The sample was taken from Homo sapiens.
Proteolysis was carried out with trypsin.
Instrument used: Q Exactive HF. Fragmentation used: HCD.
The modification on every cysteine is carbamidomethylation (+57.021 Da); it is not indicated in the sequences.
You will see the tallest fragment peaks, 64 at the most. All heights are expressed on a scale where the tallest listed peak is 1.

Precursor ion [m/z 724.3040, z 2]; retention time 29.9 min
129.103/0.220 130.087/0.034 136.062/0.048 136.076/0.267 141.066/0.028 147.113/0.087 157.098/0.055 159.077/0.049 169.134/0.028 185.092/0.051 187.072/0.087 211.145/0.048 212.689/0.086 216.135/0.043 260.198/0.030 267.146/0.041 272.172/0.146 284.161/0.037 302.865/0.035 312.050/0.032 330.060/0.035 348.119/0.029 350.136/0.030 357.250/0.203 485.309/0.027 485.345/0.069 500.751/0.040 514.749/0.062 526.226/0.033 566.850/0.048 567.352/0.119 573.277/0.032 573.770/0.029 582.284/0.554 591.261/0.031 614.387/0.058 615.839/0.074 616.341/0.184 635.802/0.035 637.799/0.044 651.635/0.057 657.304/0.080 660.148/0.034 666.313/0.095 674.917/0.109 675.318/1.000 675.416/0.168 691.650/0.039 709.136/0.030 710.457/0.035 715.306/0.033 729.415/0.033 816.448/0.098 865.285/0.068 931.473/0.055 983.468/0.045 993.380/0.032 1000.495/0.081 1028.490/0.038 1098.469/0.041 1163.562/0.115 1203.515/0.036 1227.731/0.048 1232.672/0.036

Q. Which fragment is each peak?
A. y1-H2O at 129.103, y1-NH3 at 130.087, Imm-Y at 136.076, y1 at 147.113, a2 at 159.077, b2 at 187.072, int. PL at 211.145, y2 at 260.198, b3 at 350.136, y3 at 357.250, y4 at 485.345, y9-H3PO4^2 at 500.751, y10-H3PO4^2 at 582.284, y5 at 614.387, prec-H3PO4^2 at 675.318, prec-H2O^2 at 715.306, y6 at 729.415, y7 at 816.448, b8-H3PO4 at 865.285, y8 at 931.473, b9-H3PO4 at 993.380, y9-H3PO4 at 1000.495, y9 at 1098.469, y10-H3PO4 at 1163.562, b11-H3PO4 at 1203.515

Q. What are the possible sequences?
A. GEYS[Phospho]DSDEKPLK, confident, 99%